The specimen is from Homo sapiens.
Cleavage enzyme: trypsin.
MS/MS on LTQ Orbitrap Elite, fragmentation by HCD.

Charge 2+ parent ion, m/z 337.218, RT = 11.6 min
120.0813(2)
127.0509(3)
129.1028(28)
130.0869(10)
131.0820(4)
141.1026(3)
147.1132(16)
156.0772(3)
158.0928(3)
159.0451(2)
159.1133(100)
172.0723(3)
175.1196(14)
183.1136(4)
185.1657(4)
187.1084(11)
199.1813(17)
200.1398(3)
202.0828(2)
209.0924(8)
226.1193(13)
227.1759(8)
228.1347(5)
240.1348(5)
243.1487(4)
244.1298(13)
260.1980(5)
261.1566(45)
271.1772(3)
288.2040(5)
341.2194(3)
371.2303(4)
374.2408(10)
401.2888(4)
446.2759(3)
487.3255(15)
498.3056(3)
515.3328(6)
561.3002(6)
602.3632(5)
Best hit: SVLAVGK (0.65); SVLVGAK (0.30)
Observed mass: 672.421 Da
Ion assignments for the leading candidate:
120.0813(2) "?"
127.0509(3) "?"
129.1028(28) "y1-H2O"
130.0869(10) "y1-NH3"
131.0820(4) "?"
141.1026(3) "?"
147.1132(16) "y1"
156.0772(3) "?"
158.0928(3) "?"
159.0451(2) "?"
159.1133(100) "a2"
172.0723(3) "?"
175.1196(14) "?"
183.1136(4) "?"
185.1657(4) "?"
187.1084(11) "b2"
199.1813(17) "?"
200.1398(3) "?"
202.0828(2) "?"
209.0924(8) "?"
226.1193(13) "?"
227.1759(8) "?"
228.1347(5) "int. AVG"
240.1348(5) "?"
243.1487(4) "?"
244.1298(13) "?"
260.1980(5) "?"
261.1566(45) "?"
271.1772(3) "?"
288.2040(5) "?"
341.2194(3) "int. LAVG"
371.2303(4) "b4"
374.2408(10) "y4"
401.2888(4) "?"
446.2759(3) "?"
487.3255(15) "y5"
498.3056(3) "?"
515.3328(6) "?"
561.3002(6) "?"
602.3632(5) "?"